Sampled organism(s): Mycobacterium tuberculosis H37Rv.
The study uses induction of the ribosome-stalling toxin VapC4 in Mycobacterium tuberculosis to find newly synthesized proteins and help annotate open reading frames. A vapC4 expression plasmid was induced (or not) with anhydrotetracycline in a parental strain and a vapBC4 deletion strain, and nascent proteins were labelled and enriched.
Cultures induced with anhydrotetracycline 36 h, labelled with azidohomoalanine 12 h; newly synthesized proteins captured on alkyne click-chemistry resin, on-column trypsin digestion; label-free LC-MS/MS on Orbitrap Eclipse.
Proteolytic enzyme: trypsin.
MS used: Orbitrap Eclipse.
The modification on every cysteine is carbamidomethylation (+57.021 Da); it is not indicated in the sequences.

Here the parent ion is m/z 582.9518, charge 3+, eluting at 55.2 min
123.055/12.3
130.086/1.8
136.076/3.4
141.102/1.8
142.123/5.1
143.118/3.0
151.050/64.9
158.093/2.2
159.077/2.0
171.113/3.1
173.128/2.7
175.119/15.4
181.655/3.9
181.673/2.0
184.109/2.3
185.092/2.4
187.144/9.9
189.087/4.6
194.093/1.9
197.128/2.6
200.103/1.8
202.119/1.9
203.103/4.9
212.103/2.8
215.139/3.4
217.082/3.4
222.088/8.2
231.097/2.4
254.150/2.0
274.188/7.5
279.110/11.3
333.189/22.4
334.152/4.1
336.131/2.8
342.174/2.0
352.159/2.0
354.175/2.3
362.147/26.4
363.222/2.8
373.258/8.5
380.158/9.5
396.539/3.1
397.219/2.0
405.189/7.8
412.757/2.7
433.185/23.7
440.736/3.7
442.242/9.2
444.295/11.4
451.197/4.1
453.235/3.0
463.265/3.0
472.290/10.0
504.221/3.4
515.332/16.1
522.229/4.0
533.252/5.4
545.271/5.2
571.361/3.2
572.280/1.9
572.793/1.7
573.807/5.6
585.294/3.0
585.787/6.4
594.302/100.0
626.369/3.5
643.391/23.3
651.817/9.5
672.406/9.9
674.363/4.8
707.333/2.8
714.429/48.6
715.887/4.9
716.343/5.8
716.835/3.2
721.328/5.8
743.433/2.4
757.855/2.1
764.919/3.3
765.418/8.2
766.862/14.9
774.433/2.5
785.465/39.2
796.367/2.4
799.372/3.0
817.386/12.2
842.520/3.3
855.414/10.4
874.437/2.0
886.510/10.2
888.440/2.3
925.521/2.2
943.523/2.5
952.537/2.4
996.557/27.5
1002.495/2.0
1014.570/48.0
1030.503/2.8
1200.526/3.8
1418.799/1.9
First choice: ITTEDPANGFRPDTGR, probability 99%
Modified residues: none
Calculated mass: 1745.8333 Da
Explained intensity: 26%
Protein match: Pyruvate carboxylase (pca, I6YEU0)
Location: 342-357
Order not fixed by the main ion series: P6-N8, G9-R11, P12-D13, T14-G15
Matched peaks: 175.12 is y1, 333.19 is y3, 545.27 is y5, 453.24 is y8++, 594.30 is y11++, 651.82 is y12++, 716.34 is y13++, 766.86 is y14++, 817.39 is y15++, 215.14 is b2, 158.09 is y1-NH3, 888.44 is y8-NH3, 585.29 is y11-H2O++, 585.79 is y11-NH3++, 707.33 is y13-H2O++, 757.86 is y14-H2O++, 197.13 is b2-H2O, 187.14 is a2